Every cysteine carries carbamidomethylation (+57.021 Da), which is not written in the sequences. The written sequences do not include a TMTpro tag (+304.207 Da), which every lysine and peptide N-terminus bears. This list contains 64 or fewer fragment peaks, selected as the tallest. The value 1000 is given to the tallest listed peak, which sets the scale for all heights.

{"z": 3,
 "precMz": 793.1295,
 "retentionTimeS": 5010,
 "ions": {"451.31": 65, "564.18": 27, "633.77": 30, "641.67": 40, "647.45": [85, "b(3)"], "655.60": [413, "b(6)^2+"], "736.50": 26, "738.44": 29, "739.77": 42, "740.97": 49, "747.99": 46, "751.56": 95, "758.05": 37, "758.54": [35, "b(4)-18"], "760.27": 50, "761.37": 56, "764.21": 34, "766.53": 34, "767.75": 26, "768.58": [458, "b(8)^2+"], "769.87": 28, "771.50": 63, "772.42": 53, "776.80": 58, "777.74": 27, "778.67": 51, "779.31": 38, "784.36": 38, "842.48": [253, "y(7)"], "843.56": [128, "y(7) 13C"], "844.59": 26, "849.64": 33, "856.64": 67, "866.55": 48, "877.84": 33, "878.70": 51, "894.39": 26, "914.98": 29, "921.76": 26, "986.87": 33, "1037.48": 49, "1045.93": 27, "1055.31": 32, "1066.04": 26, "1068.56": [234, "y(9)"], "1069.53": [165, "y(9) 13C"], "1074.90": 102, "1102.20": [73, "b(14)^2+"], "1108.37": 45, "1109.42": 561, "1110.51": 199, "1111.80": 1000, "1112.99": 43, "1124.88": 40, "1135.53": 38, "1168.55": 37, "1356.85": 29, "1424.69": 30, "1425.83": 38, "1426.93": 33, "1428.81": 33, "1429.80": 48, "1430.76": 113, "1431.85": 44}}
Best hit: TLQETKPEPPVNFLR
Probability correct: 99%
Modifications: only the fixed ones
Elemental formula: C96[13C]14H179N23[15N]4O30
Error: +0.2 ppm
Bonds covered: 4 of 14
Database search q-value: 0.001
Protein's organism: Mus musculus

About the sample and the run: Source organism: Mus musculus. The sample: material: retina; mixed conditions: nine mouse strains at 4, 12 and 18 months, both sexes, plus pooled carrier channel. Proteins were proteolysed with trypsin. Fragment spectra were generated by CID and measured on Orbitrap Eclipse. Expect fragment mass errors of up to 0.5 m/z.